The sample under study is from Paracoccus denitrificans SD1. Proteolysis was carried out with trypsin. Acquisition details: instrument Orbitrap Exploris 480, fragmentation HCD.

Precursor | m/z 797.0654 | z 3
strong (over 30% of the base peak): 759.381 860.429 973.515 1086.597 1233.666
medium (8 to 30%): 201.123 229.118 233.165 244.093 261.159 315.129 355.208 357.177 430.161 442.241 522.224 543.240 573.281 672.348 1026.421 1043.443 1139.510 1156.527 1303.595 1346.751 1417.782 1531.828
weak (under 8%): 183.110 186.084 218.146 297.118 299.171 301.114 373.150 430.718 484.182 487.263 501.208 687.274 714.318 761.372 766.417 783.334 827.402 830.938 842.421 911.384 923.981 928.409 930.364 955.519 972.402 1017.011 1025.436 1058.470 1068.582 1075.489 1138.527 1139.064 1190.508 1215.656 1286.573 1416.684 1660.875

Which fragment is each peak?
355.208 [y3]; 442.241 [y4]; 573.281 [y5]; 672.348 [y6]; 759.381 [y7]; 860.429 [y8]; 430.718 [y8++]; 973.515 [y9]; 487.263 [y9++]; 1086.597 [y10]; 1233.666 [y11]; 1346.751 [y12]; 1417.782 [y13]; 1531.828 [y14]; 766.417 [y14++]; 1660.875 [y15]; 830.938 [y15++]; 923.981 [y16++]; 1017.011 [y18++]; 229.118 [b2]; 357.177 [b3]; 543.240 [b5]; 972.402 [b8]; 1043.443 [b9]; 1156.527 [b10]; 1303.595 [b11]; 1416.684 [b12]; 842.421 [y8-H2O]; 1068.582 [y10-H2O]; 1215.656 [y11-H2O]; 1025.436 [b9-H2O]; 1026.421 [b9-NH3]; 1139.510 [b10-NH3]; 1286.573 [b11-NH3]; 201.123 [a2]; 233.165 [internal LF-CO]; 244.093 [internal DQ]; 261.159 [internal LF]; 297.118 [internal QGE-H2O]; 299.171 [internal NAL]; 301.114 [internal DQG]; 315.129 [internal QGE]; 373.150 [internal GEW]; 501.208 [internal QGEW]

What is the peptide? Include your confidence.
IDQGEWENALFILTSVMSHAK (99%)

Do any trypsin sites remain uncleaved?
No, none.

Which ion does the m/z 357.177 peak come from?
The ion b3 accounts for m/z 357.177: the first 3 residues (IDQ), charge 1+.